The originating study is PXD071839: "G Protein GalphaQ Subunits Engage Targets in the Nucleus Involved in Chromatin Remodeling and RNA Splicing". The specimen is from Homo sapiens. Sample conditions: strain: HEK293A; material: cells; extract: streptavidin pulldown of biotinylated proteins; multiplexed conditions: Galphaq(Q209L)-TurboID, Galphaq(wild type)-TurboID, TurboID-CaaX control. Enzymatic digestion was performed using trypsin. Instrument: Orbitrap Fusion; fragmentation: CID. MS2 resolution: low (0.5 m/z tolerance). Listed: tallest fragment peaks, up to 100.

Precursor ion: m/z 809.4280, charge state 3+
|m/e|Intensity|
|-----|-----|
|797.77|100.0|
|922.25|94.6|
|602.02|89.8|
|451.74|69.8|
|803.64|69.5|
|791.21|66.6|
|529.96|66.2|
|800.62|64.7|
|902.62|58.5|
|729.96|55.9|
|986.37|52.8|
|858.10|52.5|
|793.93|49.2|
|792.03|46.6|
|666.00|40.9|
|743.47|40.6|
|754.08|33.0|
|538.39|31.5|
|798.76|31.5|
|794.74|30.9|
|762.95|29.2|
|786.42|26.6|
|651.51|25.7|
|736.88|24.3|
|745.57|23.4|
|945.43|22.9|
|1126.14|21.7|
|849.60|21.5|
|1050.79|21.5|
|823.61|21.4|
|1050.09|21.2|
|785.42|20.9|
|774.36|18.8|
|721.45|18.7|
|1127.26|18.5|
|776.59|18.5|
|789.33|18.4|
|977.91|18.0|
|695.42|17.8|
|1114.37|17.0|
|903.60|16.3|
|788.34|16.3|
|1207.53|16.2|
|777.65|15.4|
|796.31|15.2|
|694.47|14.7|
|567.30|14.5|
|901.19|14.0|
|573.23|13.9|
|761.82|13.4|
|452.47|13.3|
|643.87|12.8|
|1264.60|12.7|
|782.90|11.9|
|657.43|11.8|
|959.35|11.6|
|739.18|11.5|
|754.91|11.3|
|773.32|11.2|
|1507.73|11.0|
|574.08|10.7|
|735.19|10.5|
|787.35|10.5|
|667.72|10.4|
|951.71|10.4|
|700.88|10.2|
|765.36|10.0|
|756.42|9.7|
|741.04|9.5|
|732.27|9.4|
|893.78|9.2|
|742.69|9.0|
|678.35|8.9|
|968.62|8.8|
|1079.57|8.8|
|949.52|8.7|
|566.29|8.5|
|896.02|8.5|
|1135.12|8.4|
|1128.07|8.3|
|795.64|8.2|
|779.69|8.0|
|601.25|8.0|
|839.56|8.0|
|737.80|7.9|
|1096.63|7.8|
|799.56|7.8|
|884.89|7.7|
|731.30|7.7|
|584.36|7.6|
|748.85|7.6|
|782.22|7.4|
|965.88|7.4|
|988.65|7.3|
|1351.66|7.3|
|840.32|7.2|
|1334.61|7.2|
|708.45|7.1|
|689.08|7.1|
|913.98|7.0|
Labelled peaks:
  538.39 y2 +SK[+304.2071]
  651.51 y3 +L
  708.45 y4 +G
  902.62 y6 +PP
  602.02 y9(2+) +GSR
  666.00 y10(2+) +Q
  729.96 y11(2+) +Q
  793.93 y12(2+) +Q
  858.10 y13(2+) +Q
  922.25 y14(2+) +Q
  986.37 y15(2+) +Q
  1050.09 y16(2+) +Q
  1114.37 y17(2+) +Q
  743.47 y17(3+)
  584.36 b5
  968.62 b8 +QQQ
  1096.63 b9 +Q
  762.95 b13(2+)
  988.65 b18(2+)
  566.29 b5-18
  567.30 b5-17
  1351.66 b12-17
  754.08 b13-18(2+)
  451.74 y6(2+) or y1
  529.96 y12(3+) or y7(2+)
  803.64 precursor-18(3+)
  903.60 y6 isotope
Assignment: QAQQQQQQQQGSRPPGLSK[+304.2071] (confidence 0.99)
Modifications: a TMTpro tag on K19
Calculated monoisotopic mass: 2425.2747 Da
Precursor error: -5.1 ppm
Matched intensity: 45%
Backbone bonds with an ion: 14 of 18
Protein match: MAX gene-associated protein (MGA, Q8IWI9)
Location: 972-990
Measured neutral mass: 2425.262 Da